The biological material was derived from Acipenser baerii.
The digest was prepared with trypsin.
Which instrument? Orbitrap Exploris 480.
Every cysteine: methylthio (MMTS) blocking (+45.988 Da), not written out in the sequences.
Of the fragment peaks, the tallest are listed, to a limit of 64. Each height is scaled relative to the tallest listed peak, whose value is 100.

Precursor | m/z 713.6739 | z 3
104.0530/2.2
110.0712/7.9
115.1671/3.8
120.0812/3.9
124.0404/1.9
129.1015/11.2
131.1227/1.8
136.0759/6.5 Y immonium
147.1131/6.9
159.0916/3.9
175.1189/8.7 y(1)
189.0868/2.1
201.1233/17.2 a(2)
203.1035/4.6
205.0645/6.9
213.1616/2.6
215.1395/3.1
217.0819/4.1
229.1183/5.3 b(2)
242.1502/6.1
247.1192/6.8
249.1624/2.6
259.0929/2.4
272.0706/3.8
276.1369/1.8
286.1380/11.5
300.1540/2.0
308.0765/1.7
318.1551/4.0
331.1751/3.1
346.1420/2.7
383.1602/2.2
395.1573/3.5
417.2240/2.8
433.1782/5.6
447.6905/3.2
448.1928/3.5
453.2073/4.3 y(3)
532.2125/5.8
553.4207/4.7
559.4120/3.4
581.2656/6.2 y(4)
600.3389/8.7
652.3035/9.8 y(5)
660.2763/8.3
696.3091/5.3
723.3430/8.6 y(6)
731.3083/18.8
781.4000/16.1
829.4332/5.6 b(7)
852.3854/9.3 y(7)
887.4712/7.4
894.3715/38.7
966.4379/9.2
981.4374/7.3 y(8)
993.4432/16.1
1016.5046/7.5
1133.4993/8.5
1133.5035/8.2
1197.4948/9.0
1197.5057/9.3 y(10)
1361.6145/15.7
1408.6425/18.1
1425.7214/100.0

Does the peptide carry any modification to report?
No, none.

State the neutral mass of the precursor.
From (m/z − 1.00728) × 3 we get 2138.000 Da.

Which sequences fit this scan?
VEKEETLISEEEAAQYDR
Confidence: 99%
Probable co-eluting peptide: DIGM(ox)VYAQHCAR, 2+, precursor 713.31. Ions: 286.14 [b(3)], 433.18 [b(4)], 532.21 [y(4)], 731.31 [y(6)], 894.37 [y(7)], 993.44 [y(8)], 1197.49 [y(10)]